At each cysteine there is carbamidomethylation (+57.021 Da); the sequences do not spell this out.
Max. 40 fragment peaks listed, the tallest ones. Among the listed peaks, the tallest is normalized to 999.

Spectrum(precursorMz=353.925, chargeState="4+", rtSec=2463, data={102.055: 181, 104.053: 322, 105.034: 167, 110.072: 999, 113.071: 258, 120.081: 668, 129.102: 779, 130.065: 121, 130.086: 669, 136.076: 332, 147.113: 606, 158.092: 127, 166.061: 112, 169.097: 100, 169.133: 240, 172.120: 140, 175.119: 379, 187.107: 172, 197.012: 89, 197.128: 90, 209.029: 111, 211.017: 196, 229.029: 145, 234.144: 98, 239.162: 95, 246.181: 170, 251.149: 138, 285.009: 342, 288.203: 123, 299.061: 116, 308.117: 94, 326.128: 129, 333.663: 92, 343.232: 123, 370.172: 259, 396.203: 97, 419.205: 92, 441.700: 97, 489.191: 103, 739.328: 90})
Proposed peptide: GMHYLHMEAPVK
Reliability: very strong, 99%
Theoretical neutral mass: 1411.6741 Da
Bonds covered: 6 of 11
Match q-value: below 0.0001
Protein match: Mitogen-activated protein kinase kinase kinase 20 (MAP3K20, Q9NYL2)
Position in protein: 117-128
Species: Homo sapiens
Measured neutral mass: 1411.671 Da
Annotated peaks: 102.055 [immonium E] | 104.053 [immonium M] | 110.072 [immonium H] | 129.102 [y1-H2O] | 130.086 [y1-NH3] | 136.076 [immonium Y] | 147.113 [y1] | 169.097 [int AP] | 169.133 [int PV-CO] | 172.120 [y3 2+] | 197.128 [int PV] | 246.181 [y2] | 251.149 [int LH] | 308.117 [b3-H2O] | 326.128 [b3] | 343.232 [y3] | 370.172 [b6 2+] | 489.191 [b4] | 739.328 [b6]

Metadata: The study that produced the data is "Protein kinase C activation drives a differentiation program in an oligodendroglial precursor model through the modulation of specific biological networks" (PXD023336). Species of origin: Homo sapiens. The sample: strain: MO3.13 oligodendroglial cell line; material: cells; treatment: untreated control; medium: DMEM high glucose with 10% FBS. Cleavage enzyme: trypsin. Run on Q Exactive, fragmented with HCD.